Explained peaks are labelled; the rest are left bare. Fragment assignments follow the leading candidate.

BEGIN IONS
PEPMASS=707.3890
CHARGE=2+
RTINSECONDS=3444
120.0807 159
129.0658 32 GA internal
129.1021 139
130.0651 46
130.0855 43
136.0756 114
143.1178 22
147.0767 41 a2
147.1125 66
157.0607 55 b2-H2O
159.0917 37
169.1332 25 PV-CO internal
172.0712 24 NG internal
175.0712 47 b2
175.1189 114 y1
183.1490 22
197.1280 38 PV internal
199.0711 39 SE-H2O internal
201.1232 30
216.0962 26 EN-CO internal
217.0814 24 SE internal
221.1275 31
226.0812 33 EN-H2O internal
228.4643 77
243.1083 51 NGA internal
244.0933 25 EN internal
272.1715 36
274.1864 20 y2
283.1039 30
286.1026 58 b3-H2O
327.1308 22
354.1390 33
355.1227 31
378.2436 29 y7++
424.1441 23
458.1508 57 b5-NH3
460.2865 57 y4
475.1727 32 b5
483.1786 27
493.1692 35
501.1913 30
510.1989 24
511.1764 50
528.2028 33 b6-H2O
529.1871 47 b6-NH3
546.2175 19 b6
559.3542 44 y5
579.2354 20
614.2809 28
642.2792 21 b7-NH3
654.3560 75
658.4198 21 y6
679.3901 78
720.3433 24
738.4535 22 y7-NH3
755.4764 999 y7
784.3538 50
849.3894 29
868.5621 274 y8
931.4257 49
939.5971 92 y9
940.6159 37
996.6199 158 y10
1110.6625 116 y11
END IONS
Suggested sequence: SSENGALPVVSVVR (high)
Modifications: none
Formula: C60H104N18O21
Bonds covered: 11 of 13
Neutral mass: 1412.763 Da

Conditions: Sample origin: Homo sapiens. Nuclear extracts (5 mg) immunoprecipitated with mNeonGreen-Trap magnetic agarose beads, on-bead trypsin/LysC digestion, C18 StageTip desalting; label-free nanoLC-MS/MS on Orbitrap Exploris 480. Conditions of this sample: strain: HEK-293T; material: nuclear extract; extract: mNeonGreen-Trap immunoprecipitation. Digestion of the proteins employed trypsin. Fragment spectra were generated by HCD and measured on Orbitrap Exploris 480.